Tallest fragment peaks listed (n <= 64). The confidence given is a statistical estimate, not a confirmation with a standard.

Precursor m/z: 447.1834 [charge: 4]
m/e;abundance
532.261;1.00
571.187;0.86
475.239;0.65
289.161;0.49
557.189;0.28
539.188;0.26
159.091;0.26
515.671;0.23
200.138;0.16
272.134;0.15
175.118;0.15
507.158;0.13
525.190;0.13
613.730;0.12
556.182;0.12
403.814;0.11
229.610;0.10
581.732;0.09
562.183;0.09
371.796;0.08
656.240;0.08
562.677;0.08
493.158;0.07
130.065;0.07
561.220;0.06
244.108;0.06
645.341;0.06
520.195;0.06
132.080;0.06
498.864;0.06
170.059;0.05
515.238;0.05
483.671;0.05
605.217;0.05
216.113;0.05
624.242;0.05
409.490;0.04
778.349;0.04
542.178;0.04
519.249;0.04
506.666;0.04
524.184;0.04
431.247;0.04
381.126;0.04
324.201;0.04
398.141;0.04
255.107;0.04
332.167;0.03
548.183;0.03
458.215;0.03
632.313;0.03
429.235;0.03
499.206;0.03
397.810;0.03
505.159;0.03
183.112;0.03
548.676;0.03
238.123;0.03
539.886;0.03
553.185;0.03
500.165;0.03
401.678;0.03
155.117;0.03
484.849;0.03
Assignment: NIHESC[Carbamidomethyl]M[Oxidation]SQIGWNR with a calcium ion in place of two protons (+37.947 Da) (unlocalised) [moderate]; NIH[Oxidation]ESC[Carbamidomethyl]MSQIGWNR + a calcium ion in place of two protons (+37.947 Da) (site open) [very low]
Protein match: Glucose-6-phosphate 1-dehydrogenase (G6PD, P11413)
Neutral mass: 1784.704 Da
Assignments, taking the likeliest candidate:
159.091 → W immonium
175.118 → y1
200.138 → a2
216.113 → internal GW-CO
229.610 → y3-NH3 2+
238.123 → y3 2+
244.108 → internal GW
272.134 → y2-NH3
289.161 → y2
458.215 → y3-NH3
475.239 → y3
507.158 → b8 2+
515.238 → y4-NH3
520.195 → y12 3+
532.261 → y4
562.183 → b9-H2O 2+
562.677 → b9-NH3 2+
571.187 → b9 2+
645.341 → y5
656.240 → b11 2+

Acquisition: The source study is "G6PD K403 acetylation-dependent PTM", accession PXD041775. Sample source (organism): Homo sapiens. Sample details: strain: HEK293T; material: immunoprecipitated Flag-tagged G6PD (gel band); extract: anti-Flag immunoprecipitation, in-gel tryptic digest. Enzymatic digestion was performed using trypsin. Instrument: Q Exactive (fragmentation by HCD).